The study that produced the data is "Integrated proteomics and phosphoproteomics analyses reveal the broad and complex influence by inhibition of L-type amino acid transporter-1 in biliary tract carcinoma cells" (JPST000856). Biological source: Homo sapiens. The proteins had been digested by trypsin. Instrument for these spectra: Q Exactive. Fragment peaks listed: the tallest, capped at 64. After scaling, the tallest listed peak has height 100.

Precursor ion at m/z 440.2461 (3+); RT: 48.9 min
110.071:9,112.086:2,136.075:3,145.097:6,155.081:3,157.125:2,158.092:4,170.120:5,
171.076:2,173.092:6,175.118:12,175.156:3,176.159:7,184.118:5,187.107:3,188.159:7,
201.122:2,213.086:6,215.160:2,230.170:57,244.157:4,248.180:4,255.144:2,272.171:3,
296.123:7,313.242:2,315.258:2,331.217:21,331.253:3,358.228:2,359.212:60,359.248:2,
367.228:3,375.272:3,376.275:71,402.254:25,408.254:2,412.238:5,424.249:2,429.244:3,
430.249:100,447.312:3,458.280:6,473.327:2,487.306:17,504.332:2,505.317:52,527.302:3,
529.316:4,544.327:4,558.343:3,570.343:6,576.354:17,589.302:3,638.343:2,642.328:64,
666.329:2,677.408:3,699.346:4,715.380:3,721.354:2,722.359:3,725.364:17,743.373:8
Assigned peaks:
  376.275 y1
  505.317 y2
  576.354 y3
  677.408 y4
  359.212 b1
  430.249 b2
  527.302 b3
  642.328 b4
  743.373 b5
  359.248 y1-NH3
  487.306 y2-H2O
  244.157 y2-H2O++
  558.343 y3-H2O
  412.238 b2-H2O
  725.364 b5-H2O
  331.217 a1
  402.254 a2
  715.380 a5
  145.097 int(TA-CO)
  155.081 int(TA-H2O)
  173.092 int(TA)
  213.086 int(PD)
  230.170 cleaved tag
Best candidate: [TMT6plex]-EAPDTAEK[TMT6plex]
ID confidence: 0.99
Modifications: a TMT 6/10/11-plex tag on the N-terminus and a TMT 6/10/11-plex tag on K8
Molecular formula: C51[13C]8H97N11[15N]2O20
Calculated mass: 1317.7182 Da
Share of listed intensity explained: 79%
Bond coverage: 7 of 7
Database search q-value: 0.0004
Protein: Coiled-coil domain-containing protein 124 (CCDC124, Q96CT7)
Species: Homo sapiens
Residues whose order the peaks leave open: none